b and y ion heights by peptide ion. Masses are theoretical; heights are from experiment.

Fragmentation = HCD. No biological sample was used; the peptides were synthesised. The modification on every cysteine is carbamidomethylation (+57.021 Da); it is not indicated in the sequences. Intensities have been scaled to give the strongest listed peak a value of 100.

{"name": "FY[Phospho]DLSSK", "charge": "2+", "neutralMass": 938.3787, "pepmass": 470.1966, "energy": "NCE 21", "mass": [147.113, 234.145, 321.177, 391.105, 434.261, 506.132, 549.288, 619.216, 706.248, 792.318], "I": [22, 26, 42, 52, 34, 62, 81, 22, 9, 100], "ion": ["y1", "y2", "y3", "b2", "y4", "b3", "y5", "b4", "b5", "y6"]}

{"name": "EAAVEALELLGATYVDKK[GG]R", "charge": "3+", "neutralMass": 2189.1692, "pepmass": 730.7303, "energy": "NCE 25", "mass": [175.119, 201.087, 272.124, 371.193, 500.235, 512.283, 545.352, 547.801, 571.272, 576.312, 632.854, 660.379, 684.356, 689.396, 753.917, 759.447, 810.459, 813.399, 845.978, 910.499, 922.510, 960.033, 995.552, 1023.558, 1031.071, 1094.595, 1151.617, 1264.701], "I": [2, 14, 21, 10, 4, 2, 4, 3, 3, 18, 15, 3, 2, 17, 36, 3, 40, 1, 63, 100, 4, 22, 21, 5, 2, 2, 10, 3], "ion": ["y1", "b2", "b3", "b4", "b5", "y7^2", "y3", "y8^2", "b6", "y9^2", "y10^2", "y4", "b7", "y11^2", "y12^2", "y5", "y13^2", "b8", "y14^2", "y15^2", "y6", "y16^2", "y17^2", "y7", "y18^2", "y8", "y9", "y10"]}

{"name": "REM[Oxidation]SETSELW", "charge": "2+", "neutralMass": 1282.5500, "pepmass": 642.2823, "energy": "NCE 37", "mass": [205.097, 286.151, 318.181, 325.134, 375.658, 433.186, 520.218, 540.237, 649.261, 750.309, 837.341, 966.383, 1079.467], "I": [64, 3, 19, 2, 3, 5, 5, 1, 16, 12, 15, 100, 14], "ion": ["y1", "b2", "y2", "b5^2", "b6^2", "b3", "b4", "b9^2", "b5", "b6", "b7", "b8", "b9"]}